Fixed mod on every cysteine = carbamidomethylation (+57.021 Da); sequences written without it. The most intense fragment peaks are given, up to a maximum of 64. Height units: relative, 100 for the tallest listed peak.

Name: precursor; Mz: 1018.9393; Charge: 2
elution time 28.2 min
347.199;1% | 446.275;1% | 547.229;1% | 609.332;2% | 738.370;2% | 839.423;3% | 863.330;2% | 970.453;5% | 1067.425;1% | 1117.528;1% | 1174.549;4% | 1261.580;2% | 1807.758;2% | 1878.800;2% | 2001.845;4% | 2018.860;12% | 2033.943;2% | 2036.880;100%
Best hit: SAASTEDNSGFMTEYVATR, 0.99
Modified residues: none
Elemental formula: C84H129N23O34S
Theoretical neutral mass: 2035.8793 Da
Mass error: -7.5 ppm
Share of listed intensity explained: 88%
Backbone bonds with an ion: 12 of 18
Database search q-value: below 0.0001
Taxon: Periconia digitata
Neutral mass: 2035.864 Da
Marked peaks:
y3: 347.199
y4: 446.275
b6: 547.229
y5: 609.332
y6: 738.370
y7: 839.423
b9: 863.330
y8: 970.453
b11: 1067.425
y9: 1117.528
y10: 1174.549
y11: 1261.580
y16: 1807.758
y17: 1878.800
precursor: 2036.880

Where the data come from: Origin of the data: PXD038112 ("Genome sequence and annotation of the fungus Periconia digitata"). In terms of species, the sample is from Periconia digitata. Experimental condition: strain: Y3 (CNCM I-4278); material: mycelium. The sample was digested using trypsin. The experiment used timsTOF Pro as its mass spectrometer.